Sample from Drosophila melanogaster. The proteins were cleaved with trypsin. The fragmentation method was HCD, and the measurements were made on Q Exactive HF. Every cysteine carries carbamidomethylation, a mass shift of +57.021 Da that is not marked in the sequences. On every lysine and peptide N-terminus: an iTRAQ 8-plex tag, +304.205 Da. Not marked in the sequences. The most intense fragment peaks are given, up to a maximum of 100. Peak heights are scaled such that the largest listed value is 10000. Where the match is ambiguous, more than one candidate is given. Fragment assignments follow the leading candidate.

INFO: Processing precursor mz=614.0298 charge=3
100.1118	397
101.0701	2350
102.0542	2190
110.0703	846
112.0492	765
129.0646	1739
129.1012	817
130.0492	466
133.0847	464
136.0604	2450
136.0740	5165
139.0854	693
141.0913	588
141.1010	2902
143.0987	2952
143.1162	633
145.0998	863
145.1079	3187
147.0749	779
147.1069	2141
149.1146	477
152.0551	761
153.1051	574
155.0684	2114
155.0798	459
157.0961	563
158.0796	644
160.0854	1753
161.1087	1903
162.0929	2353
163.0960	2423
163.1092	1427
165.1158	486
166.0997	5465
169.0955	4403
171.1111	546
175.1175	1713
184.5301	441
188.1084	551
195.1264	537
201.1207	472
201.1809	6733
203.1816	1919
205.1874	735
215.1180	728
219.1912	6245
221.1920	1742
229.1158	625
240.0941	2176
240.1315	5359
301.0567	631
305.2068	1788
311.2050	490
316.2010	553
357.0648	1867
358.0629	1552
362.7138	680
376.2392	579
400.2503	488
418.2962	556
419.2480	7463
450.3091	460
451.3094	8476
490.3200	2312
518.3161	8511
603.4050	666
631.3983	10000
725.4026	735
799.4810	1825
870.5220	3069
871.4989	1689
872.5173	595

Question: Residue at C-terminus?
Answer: It is lysine (K).

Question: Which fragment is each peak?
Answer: 101.0701 is immonium Q; 102.0542 is immonium E; 136.0740 is immonium Y; 240.1315 is internal PAA; 305.2068 is cleaved tag; 419.2480 is b1; 451.3094 is y1; 490.3200 is a2; 518.3161 is b2; 603.4050 is a3; 631.3983 is b3; 725.4026 is y3-NH3; 799.4810 is b5; 870.5220 is b6

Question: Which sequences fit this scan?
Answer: NVLPAAVEQYK (confidence 99%)

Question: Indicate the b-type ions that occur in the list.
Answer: b1, b2, b3, b5 and b6.

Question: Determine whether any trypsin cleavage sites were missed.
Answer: None were missed.

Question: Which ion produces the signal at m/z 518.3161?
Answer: That peak, m/z 518.3161, is b2: the first 2 residues (NV), charge 1+.

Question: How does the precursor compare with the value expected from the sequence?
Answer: m/z (calc) = 614.0311; error = -2.2 ppm.